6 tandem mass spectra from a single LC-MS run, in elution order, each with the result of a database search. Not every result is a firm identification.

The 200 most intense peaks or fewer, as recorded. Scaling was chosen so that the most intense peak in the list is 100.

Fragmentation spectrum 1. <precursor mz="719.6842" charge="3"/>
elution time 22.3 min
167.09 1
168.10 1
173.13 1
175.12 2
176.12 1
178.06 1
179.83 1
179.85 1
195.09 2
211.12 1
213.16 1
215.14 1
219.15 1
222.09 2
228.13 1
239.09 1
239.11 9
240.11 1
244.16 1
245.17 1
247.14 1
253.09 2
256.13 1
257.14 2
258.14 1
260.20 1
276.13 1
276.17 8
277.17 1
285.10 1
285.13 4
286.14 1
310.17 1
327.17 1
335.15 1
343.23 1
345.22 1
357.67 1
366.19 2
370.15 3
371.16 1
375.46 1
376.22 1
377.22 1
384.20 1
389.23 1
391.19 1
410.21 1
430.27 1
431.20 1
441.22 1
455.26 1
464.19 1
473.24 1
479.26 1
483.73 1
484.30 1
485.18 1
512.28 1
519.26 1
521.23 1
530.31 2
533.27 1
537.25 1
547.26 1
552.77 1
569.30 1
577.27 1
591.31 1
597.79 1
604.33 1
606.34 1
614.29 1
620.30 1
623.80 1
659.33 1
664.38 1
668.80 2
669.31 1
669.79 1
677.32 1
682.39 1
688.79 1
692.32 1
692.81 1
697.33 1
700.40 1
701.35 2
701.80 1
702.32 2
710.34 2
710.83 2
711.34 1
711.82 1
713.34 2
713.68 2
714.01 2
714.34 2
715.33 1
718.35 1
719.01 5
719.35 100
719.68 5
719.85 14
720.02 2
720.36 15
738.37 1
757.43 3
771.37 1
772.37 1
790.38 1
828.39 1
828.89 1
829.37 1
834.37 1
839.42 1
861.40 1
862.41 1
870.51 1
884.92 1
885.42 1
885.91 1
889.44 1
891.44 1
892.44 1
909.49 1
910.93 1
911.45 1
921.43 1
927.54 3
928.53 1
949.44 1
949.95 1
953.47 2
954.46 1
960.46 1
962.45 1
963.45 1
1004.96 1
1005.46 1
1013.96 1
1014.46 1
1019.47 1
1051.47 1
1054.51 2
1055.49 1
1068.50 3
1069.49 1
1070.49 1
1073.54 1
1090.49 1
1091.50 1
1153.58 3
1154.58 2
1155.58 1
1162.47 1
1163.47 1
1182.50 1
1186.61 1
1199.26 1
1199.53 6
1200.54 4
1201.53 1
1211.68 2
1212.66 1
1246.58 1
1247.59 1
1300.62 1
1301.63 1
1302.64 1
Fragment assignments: 175.12 (y1), 335.15 (y2), 464.19 (y3), 577.27 (y4), 357.67 (y5^2), 861.40 (y6), 431.20 (y6^2), 962.45 (y7), 1090.49 (y8), 1246.58 (y10), 623.80 (y10^2), 692.32 (y11^2), 771.37 (y13^2), 828.39 (y14^2), 884.92 (y15^2), 949.44 (y16^2), 1013.96 (y17^2), 701.35 (b6), 483.73 (b9^2), 533.27 (b10^2), 910.93 (b16^2), 537.25 (y8-NH3^2), 1004.96 (y17-H2O^2), 370.15 (b3-NH3), 891.44 (b8-H2O), 713.34 (parent-NH3^3), 719.01 (parent^3), 176.12 (y1 13C), 371.16 (b3-NH3 13C), 713.68 (parent-NH3^3 13C), 719.35 (parent^3 13C), 828.89 (y14^2 13C), 862.41 (y6 13C), 885.42 (y15^2 13C), 892.44 (b8-H2O 13C), 949.95 (y16^2 13C), 963.45 (y7 13C), 1005.46 (y17-H2O^2 13C), 1014.46 (y17^2 13C), 1247.59 (y10 13C)
Candidates, best first:
* KEELNSAHGVQTFHIEC(+57.02)R picked at isotope +2 (90%)
Backbone bonds with an ion: 17 of 17
Measured neutral mass: 2156.031 Da (M+2 peak)

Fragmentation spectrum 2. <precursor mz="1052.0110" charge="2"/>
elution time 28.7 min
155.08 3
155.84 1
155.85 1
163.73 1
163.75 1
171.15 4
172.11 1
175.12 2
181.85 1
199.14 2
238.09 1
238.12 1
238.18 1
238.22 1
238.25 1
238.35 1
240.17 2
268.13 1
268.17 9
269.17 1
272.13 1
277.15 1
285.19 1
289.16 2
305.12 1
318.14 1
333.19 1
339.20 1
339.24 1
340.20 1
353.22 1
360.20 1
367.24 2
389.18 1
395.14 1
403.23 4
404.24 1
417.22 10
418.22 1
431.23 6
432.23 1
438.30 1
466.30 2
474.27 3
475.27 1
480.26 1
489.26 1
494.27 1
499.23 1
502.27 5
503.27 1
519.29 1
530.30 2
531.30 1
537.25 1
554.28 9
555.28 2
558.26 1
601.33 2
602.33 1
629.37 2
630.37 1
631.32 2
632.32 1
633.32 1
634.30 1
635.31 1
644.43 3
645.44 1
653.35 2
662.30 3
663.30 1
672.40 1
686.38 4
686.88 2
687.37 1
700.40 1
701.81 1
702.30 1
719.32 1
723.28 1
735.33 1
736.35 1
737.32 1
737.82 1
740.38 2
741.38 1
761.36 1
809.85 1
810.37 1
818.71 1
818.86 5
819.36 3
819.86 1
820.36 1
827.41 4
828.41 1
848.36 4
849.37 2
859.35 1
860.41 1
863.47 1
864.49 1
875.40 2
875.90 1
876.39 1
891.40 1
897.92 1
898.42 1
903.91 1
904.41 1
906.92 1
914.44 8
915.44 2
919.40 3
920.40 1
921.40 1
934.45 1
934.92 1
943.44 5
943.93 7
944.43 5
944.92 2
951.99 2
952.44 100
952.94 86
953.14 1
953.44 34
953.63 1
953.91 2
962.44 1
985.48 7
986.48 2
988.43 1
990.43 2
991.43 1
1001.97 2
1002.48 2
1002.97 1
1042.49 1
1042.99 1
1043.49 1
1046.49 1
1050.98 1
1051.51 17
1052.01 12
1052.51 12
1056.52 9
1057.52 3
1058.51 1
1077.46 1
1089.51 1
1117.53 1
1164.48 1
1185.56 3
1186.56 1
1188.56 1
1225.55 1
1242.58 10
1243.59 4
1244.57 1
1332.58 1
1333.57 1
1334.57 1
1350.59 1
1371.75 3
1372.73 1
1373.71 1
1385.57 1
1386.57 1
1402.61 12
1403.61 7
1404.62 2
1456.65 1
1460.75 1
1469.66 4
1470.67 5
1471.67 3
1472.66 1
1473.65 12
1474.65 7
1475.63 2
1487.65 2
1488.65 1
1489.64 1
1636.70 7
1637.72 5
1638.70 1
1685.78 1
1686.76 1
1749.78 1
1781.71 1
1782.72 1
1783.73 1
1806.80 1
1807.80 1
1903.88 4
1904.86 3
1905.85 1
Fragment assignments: 175.12 (y1), 289.16 (y2), 360.20 (y3), 417.22 (y4), 554.28 (y5), 653.35 (y6), 740.38 (y7), 827.41 (y8), 914.44 (y9), 985.48 (y10), 1056.52 (y11), 1185.56 (y12), 1242.58 (y13), 1402.61 (y14), 701.81 (y14^2), 1473.65 (y15), 737.32 (y15^2), 1636.70 (y16), 818.86 (y16^2), 875.40 (y17^2), 903.91 (y18^2), 1903.88 (y19), 952.44 (y19^2), 1001.97 (y20^2), 199.14 (b2), 353.22 (b4), 466.30 (b5), 629.37 (b6), 700.40 (b7), 1046.49 (b10), 1117.53 (b11), 1188.56 (b12), 1685.78 (b17), 272.13 (y2-NH3), 537.25 (y5-NH3), 1225.55 (y13-NH3), 1385.57 (y14-NH3), 809.85 (y16-H2O^2), 943.44 (y19-H2O^2), 943.93 (y19-NH3^2), 171.15 (a2), 438.30 (a5), 1042.99 (parent-NH3^2), 1051.51 (parent^2), 155.08 (int PG), 268.17 (int PGL), 277.15 (int LY), 367.24 (int VPGL), 395.14 (int YAC(+57.02)), 431.23 (int PGLY), 502.27 (int PGLYA), 269.17 (int PGL 13C), 418.22 (y4 13C), 432.23 (int PGLY 13C), 503.27 (int PGLYA 13C), 555.28 (y5 13C), 702.30 (y14^2 13C), 737.82 (y15^2 13C), 741.38 (y7 13C), 819.36 (y16^2 13C), 819.86 (y16^2 13C2), 820.36 (y16^2 13C3), 828.41 (y8 13C), 875.90 (y17^2 13C), 904.41 (y18^2 13C), 915.44 (y9 13C), 944.43 (y19-NH3^2 13C), 952.94 (y19^2 13C), 953.44 (y19^2 13C2), 986.48 (y10 13C), 1002.48 (y20^2 13C), 1052.01 (parent^2 13C), 1052.51 (parent^2 13C2), 1057.52 (y11 13C), 1186.56 (y12 13C), 1243.59 (y13 13C), 1386.57 (y14-NH3 13C), 1403.61 (y14 13C), 1404.62 (y14 13C2), 1474.65 (y15 13C), 1637.72 (y16 13C)
Candidates, best first:
* VVPGLYAC(+57.02)GEAASSSVHGANR picked at isotope +1 (99%)
Backbone bonds with an ion: 20 of 20
Measured neutral mass: 2102.007 Da (M+1 peak)

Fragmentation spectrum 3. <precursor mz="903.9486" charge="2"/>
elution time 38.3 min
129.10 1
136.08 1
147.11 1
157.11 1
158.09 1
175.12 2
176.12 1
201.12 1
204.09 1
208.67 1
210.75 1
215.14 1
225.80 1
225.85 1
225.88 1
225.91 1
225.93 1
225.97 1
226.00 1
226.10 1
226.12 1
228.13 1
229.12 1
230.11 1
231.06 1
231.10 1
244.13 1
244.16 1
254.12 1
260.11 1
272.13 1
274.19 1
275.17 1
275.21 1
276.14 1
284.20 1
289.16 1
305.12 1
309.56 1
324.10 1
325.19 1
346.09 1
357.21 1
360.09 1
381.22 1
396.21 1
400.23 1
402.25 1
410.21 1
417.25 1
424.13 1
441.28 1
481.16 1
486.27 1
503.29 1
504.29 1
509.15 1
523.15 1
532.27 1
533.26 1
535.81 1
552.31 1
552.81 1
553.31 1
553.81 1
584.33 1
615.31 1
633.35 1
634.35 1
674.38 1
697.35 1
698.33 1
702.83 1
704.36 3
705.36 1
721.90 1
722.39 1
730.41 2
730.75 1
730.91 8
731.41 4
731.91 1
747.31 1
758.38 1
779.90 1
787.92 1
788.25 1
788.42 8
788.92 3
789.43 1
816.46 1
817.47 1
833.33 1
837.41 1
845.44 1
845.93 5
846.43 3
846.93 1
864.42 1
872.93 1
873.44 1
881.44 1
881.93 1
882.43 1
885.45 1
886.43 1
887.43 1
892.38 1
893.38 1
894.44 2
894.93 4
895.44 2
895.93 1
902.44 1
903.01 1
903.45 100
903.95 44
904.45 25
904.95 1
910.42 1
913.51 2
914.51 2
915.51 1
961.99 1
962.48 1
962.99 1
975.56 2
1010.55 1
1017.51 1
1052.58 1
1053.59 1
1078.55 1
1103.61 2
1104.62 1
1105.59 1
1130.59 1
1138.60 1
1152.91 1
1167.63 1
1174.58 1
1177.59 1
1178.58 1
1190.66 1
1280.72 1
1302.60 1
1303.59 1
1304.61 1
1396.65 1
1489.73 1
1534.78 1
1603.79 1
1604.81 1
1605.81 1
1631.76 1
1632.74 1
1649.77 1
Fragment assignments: 175.12 (y1), 289.16 (y2), 402.25 (y3), 503.29 (y4), 816.46 (y7), 913.51 (y8), 730.41 (y12^2), 787.92 (y13^2), 845.44 (y14^2), 231.06 (b2), 346.09 (b3), 509.15 (b4), 892.38 (b7), 1302.60 (b11), 157.11 (y1-H2O), 158.09 (y1-NH3), 272.13 (y2-NH3), 486.27 (y4-NH3), 615.31 (y5-NH3), 400.23 (y7-NH3^2), 1052.58 (y9-NH3), 721.90 (y12-NH3^2), 481.16 (a4), 894.44 (parent-NH3^2), 136.08 (Imm-Y), 176.12 (y1 13C), 504.29 (y4 13C), 730.91 (y12^2 13C), 731.41 (y12^2 13C2), 731.91 (y12^2 13C3), 788.42 (y13^2 13C), 788.92 (y13^2 13C2), 789.43 (y13^2 13C3), 817.47 (y7 13C), 845.93 (y14^2 13C), 846.43 (y14^2 13C2), 846.93 (y14^2 13C3), 893.38 (b7 13C), 914.51 (y8 13C), 915.51 (y8 13C2), 1053.59 (y9-NH3 13C), 1303.59 (b11 13C), 1304.61 (b11 13C2)
Candidates, best first:
* DDDYLNRPAIETINR picked at isotope +2 (98%)
Backbone bonds with an ion: 10 of 14
Measured neutral mass: 1805.883 Da (M+2 peak)

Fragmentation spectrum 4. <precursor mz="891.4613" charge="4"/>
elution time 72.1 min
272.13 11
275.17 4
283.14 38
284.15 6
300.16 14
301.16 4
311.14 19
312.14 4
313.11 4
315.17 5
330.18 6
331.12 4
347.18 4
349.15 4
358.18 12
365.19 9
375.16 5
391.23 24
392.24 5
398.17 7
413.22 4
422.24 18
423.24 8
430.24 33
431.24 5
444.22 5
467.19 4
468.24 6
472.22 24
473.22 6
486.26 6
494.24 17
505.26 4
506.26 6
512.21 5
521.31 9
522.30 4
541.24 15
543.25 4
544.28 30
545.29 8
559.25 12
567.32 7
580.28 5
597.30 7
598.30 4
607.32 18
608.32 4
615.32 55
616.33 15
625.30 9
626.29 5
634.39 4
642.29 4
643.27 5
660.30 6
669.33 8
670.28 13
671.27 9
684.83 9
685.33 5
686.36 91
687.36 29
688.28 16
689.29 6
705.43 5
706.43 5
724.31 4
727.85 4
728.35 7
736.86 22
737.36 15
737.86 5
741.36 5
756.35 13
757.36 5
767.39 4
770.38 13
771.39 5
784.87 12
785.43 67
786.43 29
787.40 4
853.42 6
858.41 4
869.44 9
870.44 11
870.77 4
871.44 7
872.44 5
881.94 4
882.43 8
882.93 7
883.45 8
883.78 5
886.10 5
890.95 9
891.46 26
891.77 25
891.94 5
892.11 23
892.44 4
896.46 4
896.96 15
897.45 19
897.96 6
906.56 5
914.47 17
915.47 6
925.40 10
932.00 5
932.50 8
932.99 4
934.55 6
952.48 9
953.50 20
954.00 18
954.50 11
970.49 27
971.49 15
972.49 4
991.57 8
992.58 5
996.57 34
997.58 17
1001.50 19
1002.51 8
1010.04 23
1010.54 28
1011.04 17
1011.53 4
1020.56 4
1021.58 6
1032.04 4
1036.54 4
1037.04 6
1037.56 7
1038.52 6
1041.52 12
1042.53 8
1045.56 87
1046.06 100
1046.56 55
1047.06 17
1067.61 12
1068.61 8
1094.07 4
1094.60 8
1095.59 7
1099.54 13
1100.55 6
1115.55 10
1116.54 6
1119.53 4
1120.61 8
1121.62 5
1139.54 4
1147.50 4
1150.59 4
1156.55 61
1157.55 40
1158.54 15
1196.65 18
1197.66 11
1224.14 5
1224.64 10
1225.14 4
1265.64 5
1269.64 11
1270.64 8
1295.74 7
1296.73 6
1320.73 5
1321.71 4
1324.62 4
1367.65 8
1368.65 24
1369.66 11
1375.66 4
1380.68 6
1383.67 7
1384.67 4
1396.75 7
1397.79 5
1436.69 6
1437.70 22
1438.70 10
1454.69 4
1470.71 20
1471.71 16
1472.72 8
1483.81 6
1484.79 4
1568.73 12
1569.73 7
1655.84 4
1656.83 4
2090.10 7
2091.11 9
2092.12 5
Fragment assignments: 430.24 (y4), 544.28 (y5), 615.32 (y6), 686.36 (y7), 785.43 (y8), 914.47 (y9), 1001.50 (y10), 1115.55 (y11), 1375.66 (y13), 736.86 (y14^2), 494.24 (b4), 607.32 (b5), 770.38 (b6), 871.44 (b7), 1099.54 (b9), 1156.55 (b10), 1655.84 (b15), 896.96 (b16^2), 953.50 (b17^2), 1010.04 (b18^2), 2090.10 (b19), 1045.56 (b19^2), 1224.14 (b22^2), 883.45 (b24^3), 413.22 (y4-NH3), 669.33 (y7-NH3), 896.46 (y9-H2O), 727.85 (y14-H2O^2), 728.35 (y14-NH3^2), 347.18 (b3-H2O), 853.42 (b7-H2O), 952.48 (b8-H2O), 1139.54 (b10-NH3), 1037.04 (b19-NH3^2), 1380.68 (b25-NH3^2), 300.16 (int EVA), 313.11 (int NSE-H2O), 331.12 (int NSE), 358.18 (int PPY), 375.16 (int PYN), 472.22 (int PPYN), 543.25 (int HEIY), 559.25 (int PPYNS), 301.16 (int EVA 13C), 431.24 (y4 13C), 473.22 (int PPYN 13C), 545.29 (y5 13C), 616.33 (y6 13C), 687.36 (y7 13C), 737.36 (y14^2 13C), 737.86 (y14^2 13C2), 771.39 (b6 13C), 786.43 (y8 13C), 872.44 (b7 13C), 883.78 (b24^3 13C), 897.45 (b16^2 13C), 897.96 (b16^2 13C2), 915.47 (y9 13C), 954.00 (b17^2 13C), 954.50 (b17^2 13C2), 1002.51 (y10 13C), 1010.54 (b18^2 13C), 1011.04 (b18^2 13C2), 1046.06 (b19^2 13C), 1046.56 (b19^2 13C2), 1047.06 (b19^2 13C3), 1100.55 (b9 13C), 1116.54 (y11 13C), 1157.55 (b10 13C), 1224.64 (b22^2 13C), 1225.14 (b22^2 13C2), 1656.83 (b15 13C), 2091.11 (b19 13C), 2092.12 (b19 13C2)
Candidates, best first:
* NIHEIYTVEGPAAFLHILAPPYNSEVAANPSAR picked at isotope +1 (99%)
Backbone bonds with an ion: 20 of 32
Measured neutral mass: 3561.816 Da (M+1 peak)

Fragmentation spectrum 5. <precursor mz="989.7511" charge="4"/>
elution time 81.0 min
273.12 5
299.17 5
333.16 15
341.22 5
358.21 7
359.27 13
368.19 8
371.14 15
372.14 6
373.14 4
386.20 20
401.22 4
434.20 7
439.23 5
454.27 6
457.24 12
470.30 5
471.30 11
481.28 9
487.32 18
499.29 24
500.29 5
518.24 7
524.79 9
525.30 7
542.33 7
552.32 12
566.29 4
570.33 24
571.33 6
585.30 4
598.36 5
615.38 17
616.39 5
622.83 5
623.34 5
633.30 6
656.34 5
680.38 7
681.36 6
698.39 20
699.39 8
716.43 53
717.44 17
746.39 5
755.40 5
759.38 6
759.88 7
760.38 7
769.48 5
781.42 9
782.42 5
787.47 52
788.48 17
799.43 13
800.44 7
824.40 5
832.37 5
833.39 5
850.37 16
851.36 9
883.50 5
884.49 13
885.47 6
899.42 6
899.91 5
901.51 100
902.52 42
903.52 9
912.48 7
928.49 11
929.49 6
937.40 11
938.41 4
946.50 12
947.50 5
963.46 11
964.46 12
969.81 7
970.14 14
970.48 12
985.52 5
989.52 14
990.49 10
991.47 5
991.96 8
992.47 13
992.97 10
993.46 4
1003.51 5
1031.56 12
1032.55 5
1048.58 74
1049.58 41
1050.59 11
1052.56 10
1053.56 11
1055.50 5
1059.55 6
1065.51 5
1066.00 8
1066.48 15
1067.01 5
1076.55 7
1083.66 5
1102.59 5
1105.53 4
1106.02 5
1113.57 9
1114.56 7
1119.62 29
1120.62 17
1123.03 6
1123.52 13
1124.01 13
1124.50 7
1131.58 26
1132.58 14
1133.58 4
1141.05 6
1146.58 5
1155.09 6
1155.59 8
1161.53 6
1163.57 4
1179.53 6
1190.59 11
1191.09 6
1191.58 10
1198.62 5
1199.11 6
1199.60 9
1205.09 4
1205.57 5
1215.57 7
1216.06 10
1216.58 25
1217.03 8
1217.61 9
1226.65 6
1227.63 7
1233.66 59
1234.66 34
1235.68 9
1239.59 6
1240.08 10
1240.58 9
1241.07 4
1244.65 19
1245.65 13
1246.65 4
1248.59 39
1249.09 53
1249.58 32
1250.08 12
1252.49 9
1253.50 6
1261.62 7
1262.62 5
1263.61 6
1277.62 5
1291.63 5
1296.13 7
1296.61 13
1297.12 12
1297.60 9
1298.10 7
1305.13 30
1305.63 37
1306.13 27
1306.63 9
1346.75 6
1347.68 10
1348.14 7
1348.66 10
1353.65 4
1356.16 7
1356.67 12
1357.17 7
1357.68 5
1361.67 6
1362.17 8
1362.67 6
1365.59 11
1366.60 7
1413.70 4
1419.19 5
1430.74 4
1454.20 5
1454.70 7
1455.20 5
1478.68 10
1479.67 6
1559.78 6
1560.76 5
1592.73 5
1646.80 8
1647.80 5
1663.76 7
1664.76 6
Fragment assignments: 359.27 (y3), 487.32 (y4), 615.38 (y5), 716.43 (y6), 787.47 (y7), 901.51 (y8), 1048.58 (y9), 524.79 (y9^2), 1119.62 (y10), 1233.66 (y11), 1346.75 (y12), 1155.09 (y21^2), 1198.62 (y22^2), 1356.16 (y25^2), 386.20 (b5), 499.29 (b6), 570.33 (b7), 698.39 (b8), 799.43 (b9), 946.50 (b10), 1003.51 (b11), 1131.58 (b12), 1244.65 (b13), 1430.74 (b15), 1559.78 (b16), 1646.80 (b17), 1248.59 (b25^2), 1305.13 (b26^2), 1361.67 (b27^2), 1454.20 (b29^2), 470.30 (y4-NH3), 598.36 (y5-NH3), 883.50 (y8-H2O), 884.49 (y8-NH3), 1031.56 (y9-NH3), 1102.59 (y10-NH3), 1146.58 (y21-NH3^2), 368.19 (b5-H2O), 481.28 (b6-H2O), 552.32 (b7-H2O), 680.38 (b8-H2O), 681.36 (b8-NH3), 781.42 (b9-H2O), 928.49 (b10-H2O), 985.52 (b11-H2O), 1113.57 (b12-H2O), 1226.65 (b13-H2O), 1227.63 (b13-NH3), 1413.70 (b15-NH3), 1239.59 (b25-H2O^2), 1240.08 (b25-NH3^2), 1296.13 (b26-H2O^2), 1296.61 (b26-NH3^2), 542.33 (a7), 273.12 (int GGSA), 299.17 (int GQL), 333.16 (int FGQ), 341.22 (int LIN), 434.20 (int QTFG), 500.29 (b6 13C), 571.33 (b7 13C), 616.39 (y5 13C), 699.39 (b8 13C), 717.44 (y6 13C), 788.48 (y7 13C), 800.44 (b9 13C), 902.52 (y8 13C), 903.52 (y8 13C2), 947.50 (b10 13C), 1032.55 (y9-NH3 13C), 1049.58 (y9 13C), 1050.59 (y9 13C2), 1120.62 (y10 13C), 1132.58 (b12 13C), 1133.58 (b12 13C2), 1155.59 (y21^2 13C), 1234.66 (y11 13C), 1235.68 (y11 13C2), 1240.58 (b25-NH3^2 13C), 1241.07 (b25-NH3^2 13C2), 1245.65 (b13 13C), 1246.65 (b13 13C2), 1249.09 (b25^2 13C), 1249.58 (b25^2 13C2), 1250.08 (b25^2 13C3), 1297.12 (b26-NH3^2 13C), 1305.63 (b26^2 13C), 1306.13 (b26^2 13C2), 1306.63 (b26^2 13C3), 1356.67 (y25^2 13C), 1357.17 (y25^2 13C2), 1357.68 (y25^2 13C3), 1362.17 (b27^2 13C), 1362.67 (b27^2 13C2), 1454.70 (b29^2 13C), 1455.20 (b29^2 13C2), 1647.80 (b17 13C)
Candidates, best first:
* LGGSALAQTFGQLGEESPDVHNATDLINAFNATQQLVK picked at isotope +1 (99%)
Backbone bonds with an ion: 23 of 37
Measured neutral mass: 3954.975 Da (M+1 peak)

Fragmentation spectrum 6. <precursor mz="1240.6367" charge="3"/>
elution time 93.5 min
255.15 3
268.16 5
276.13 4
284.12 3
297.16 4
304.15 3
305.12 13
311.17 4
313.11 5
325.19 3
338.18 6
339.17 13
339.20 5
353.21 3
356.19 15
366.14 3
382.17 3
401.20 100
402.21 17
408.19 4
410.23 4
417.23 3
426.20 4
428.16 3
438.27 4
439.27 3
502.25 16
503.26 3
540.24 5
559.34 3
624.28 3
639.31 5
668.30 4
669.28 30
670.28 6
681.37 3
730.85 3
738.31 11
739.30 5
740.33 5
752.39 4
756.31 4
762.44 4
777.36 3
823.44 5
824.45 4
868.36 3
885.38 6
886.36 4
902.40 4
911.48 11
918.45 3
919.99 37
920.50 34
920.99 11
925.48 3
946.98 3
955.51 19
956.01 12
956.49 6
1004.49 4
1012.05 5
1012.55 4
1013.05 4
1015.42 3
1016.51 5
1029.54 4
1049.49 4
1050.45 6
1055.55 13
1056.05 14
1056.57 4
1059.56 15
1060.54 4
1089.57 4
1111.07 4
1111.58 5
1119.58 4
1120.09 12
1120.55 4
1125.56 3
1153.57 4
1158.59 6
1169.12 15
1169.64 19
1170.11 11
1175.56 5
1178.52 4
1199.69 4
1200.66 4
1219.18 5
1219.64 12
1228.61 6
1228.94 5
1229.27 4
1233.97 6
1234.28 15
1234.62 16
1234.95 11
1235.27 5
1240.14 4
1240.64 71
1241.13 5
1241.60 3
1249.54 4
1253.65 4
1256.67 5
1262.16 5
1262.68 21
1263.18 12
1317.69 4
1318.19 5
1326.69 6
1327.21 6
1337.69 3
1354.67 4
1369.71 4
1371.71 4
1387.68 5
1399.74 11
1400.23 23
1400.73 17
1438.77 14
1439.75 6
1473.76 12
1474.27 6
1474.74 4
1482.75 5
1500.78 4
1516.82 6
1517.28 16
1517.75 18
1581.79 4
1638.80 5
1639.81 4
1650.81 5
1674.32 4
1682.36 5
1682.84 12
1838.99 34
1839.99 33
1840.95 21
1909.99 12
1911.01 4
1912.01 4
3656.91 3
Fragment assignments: 304.15 (y3), 401.20 (y4), 502.25 (y5), 639.31 (y6), 752.39 (y7), 823.44 (y8), 1059.56 (y10), 1371.71 (y13), 1838.99 (y17), 919.99 (y17^2), 1909.99 (y18), 955.51 (y18^2), 1012.05 (y19^2), 1055.55 (y20^2), 1120.09 (y21^2), 1169.64 (y22^2), 1262.68 (y24^2), 1326.69 (y25^2), 1400.23 (y26^2), 1473.76 (y27^2), 1517.28 (y28^2), 1581.79 (y29^2), 1638.80 (y30^2), 1682.36 (y31^2), 356.19 (b3), 1482.75 (y14-NH3), 911.48 (y17-NH3^2), 1111.07 (y21-H2O^2), 1253.65 (y24-H2O^2), 1317.69 (y25-H2O^2), 338.18 (b3-H2O), 339.17 (b3-NH3), 426.20 (b4-NH3), 540.24 (b5-NH3), 668.30 (b6-H2O), 669.28 (b6-NH3), 756.31 (b7-NH3), 902.40 (b8-H2O), 1050.45 (b9-NH3), 1178.52 (b10-NH3), 1439.75 (b26-H2O^2), 1650.81 (b30-H2O^2), 1234.28 (parent-H2O^3), 276.13 (int FQ), 382.17 (int SFF), 402.21 (y4 13C), 824.45 (y8 13C), 920.50 (y17^2 13C), 1012.55 (y19^2 13C), 1013.05 (y19^2 13C2), 1056.05 (y20^2 13C), 1111.58 (y21-H2O^2 13C), 1234.62 (parent-H2O^3 13C), 1234.95 (parent-H2O^3 13C2), 1263.18 (y24^2 13C), 1318.19 (y25-H2O^2 13C), 1400.73 (y26^2 13C), 1839.99 (y17 13C), 1911.01 (y18 13C), 1912.01 (y18 13C2)
Candidates, best first:
* QVQSNESFFQSVVQ(+0.98)SLAPELQQALHVALHTPPTS picked at isotope +1 (75%)
* QVQSNESFFQSVVQSLAPELQQALHVALHTPPTS picked at isotope +2 (5%)
* QVQSNESFFQ(+0.98)SVVQSLAPELQQALHVALHTPPTS picked at isotope +1 (5%)
Measured neutral mass: 3718.888 Da (M+1 peak)

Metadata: The sample was sourced from Psylliodes chrysocephalus. The sample: material: whole body, adult females (pool of 4). The peptides come from proteins digested with trypsin. MS/MS on Q Exactive, fragmentation by HCD.